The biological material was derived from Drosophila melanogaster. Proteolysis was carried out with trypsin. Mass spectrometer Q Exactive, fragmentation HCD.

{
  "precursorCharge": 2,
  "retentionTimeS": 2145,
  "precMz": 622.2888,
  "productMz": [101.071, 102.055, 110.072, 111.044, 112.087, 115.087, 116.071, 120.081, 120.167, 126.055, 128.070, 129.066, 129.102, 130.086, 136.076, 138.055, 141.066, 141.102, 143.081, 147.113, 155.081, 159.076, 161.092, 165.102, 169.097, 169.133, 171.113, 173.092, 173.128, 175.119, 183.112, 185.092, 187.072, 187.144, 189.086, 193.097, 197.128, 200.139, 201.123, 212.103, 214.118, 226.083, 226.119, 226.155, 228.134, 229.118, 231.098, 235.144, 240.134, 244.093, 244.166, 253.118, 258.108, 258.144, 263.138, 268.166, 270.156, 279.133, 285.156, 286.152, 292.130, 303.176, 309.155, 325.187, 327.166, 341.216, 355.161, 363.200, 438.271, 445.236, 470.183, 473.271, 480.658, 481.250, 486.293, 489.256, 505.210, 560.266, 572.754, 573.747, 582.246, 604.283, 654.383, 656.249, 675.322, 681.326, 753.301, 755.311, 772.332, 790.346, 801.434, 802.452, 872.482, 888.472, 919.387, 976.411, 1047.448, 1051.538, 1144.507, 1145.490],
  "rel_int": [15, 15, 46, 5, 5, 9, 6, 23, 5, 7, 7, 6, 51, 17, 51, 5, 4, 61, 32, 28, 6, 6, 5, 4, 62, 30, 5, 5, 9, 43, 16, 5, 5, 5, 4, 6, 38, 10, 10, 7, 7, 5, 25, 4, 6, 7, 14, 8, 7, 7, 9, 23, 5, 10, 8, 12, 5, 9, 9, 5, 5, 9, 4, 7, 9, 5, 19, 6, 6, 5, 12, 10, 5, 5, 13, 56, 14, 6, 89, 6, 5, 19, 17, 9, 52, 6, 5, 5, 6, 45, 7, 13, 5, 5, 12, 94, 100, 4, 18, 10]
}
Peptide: VPAGEN(deam)ADWQR - very high, 99%
Chemical formula: C53H78N16O19
Calculated monoisotopic mass: 1242.5629 Da
Matched intensity: 54%
Protein match: Protein piwi (piwi, Q9VKM1)
Protein positions: 450-460
Protein's organism: Drosophila melanogaster
Measured neutral mass: 1242.563 Da
Order taken from the database: none
Fragment assignments: 101.07 -> Q immonium; 102.06 -> E immonium; 112.09 -> R-NH3 immonium; 129.07 -> internal-AG; 141.10 -> internal-PA-CO; 159.08 -> internal-GE-CO; 169.10 -> internal-PA; 169.13 -> a2; 175.12 -> y1; 187.07 -> internal-GE; 197.13 -> b2; 226.12 -> internal-PAG; 258.11 -> internal-AGE; 268.17 -> b3; 286.15 -> y2-NH3; 303.18 -> y2; 325.19 -> b4; 355.16 -> internal-PAGE; 489.26 -> y3; 572.75 -> y10^2; 604.28 -> y4; 675.32 -> y5; 772.33 -> y6-H2O; 790.35 -> y6; 919.39 -> y7; 976.41 -> y8; 1047.45 -> y9; 1144.51 -> y10